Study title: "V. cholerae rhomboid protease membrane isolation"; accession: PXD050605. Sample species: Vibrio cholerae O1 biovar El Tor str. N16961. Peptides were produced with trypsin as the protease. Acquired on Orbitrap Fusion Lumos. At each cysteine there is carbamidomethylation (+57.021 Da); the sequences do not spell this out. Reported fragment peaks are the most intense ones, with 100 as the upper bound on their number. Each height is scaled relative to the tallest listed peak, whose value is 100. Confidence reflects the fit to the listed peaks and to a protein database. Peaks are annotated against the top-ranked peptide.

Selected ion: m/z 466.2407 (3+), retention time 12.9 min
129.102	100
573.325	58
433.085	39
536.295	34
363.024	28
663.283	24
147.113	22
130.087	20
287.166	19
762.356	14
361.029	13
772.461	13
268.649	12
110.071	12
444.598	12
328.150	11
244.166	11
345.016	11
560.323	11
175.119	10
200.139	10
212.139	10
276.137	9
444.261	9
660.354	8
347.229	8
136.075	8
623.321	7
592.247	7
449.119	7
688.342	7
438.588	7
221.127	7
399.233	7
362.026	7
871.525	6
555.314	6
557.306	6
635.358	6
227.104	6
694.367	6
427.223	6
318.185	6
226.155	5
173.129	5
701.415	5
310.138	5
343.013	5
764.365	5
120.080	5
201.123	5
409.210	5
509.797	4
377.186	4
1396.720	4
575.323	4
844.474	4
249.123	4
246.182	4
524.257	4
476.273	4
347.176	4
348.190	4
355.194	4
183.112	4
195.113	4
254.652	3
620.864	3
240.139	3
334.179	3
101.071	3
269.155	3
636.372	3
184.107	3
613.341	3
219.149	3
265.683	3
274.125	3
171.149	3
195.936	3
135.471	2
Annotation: y1 (175.12), y4 (592.25), y5 (663.28), y6 (762.36), b3 (399.23), b4 (536.30), b4(2+) (268.65), b5 (635.36), b5(2+) (318.19), immonium Q (101.07), immonium H (110.07)
Peptide call: RLEHVVAQCER
Certainty: very strong, 99%
Other contenders: none found
Modifications: only the fixed ones | Calculated monoisotopic mass: 1395.7041 Da | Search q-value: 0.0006 | Protein: GGDEF domain-containing protein (VC_1067, Q9KT38) | Protein positions: 618-628 | Organism: Vibrio cholerae | Order taken from the database: R1-E3, Q8-E10
Probably co-isolated: M[Oxidation]KTFVAKPETVK (3+, m/z 465.59): y1 (147.11), y2 (246.18), b2 (276.14), y3 (347.23), b3 (377.19), y4 (476.27), y5 (573.33), b5 (623.32), y6 (701.42), y8 (871.53)